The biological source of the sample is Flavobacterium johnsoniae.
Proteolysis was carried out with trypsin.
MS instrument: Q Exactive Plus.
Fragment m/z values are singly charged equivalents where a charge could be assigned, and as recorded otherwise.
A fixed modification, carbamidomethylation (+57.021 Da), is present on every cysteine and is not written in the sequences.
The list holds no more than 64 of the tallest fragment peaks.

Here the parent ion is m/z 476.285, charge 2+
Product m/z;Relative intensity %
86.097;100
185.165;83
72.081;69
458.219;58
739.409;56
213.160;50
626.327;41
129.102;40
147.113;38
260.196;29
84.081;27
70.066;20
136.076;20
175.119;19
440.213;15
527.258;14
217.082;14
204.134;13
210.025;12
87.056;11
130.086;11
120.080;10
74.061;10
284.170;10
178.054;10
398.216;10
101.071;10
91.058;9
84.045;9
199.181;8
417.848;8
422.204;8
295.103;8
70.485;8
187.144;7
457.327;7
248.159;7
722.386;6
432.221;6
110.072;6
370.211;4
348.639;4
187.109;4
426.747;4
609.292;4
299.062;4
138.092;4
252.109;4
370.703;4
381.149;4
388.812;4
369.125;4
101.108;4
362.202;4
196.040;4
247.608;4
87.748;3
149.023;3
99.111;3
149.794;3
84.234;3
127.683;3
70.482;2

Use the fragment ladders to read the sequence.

The precursor has m/z 476.285 and charge 2+, which gives a neutral mass of 950.555 Da.

y ions in order from the C-terminus, measured from water plus a proton (19.018):
y1 147.113: +128.095 = K
y2 284.170: +137.057 = H
y3 398.216: +114.046 = N
y4 527.258: +129.042 = E
y5 626.327: +99.069 = V
y6 739.409: +113.082 = L/I
Subtract the last y ion from the whole peptide (MH+): 212.15 = a mass that would fit L/I + V

These singly charged ions give only part of the sequence: {212.15}LVENHK. Each L may be isoleucine.

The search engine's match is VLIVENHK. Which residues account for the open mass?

VL weighs 212.152, for the gap of 212.15.
Whole peptide: calculated 950.555 Da, measured 950.555.

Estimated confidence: 0.99
Fragment matches: 72.08 = immonium V | 84.05 = immonium E-H2O | 84.08 = immonium K-NH3 | 86.10 = immonium L/I | 87.06 = immonium N | 101.11 = immonium K | 110.07 = immonium H | 129.10 = y1-H2O | 130.09 = y1-NH3 | 147.11 = y1 | 185.17 = a2 | 213.16 = b2 | 252.11 = internal NH | 284.17 = y2 | 370.21 = y6^2 | 381.15 = internal ENH | 398.22 = y3 | 426.75 = y7^2 | 527.26 = y4 | 609.29 = y5-NH3 | 626.33 = y5 | 722.39 = y6-NH3 | 739.41 = y6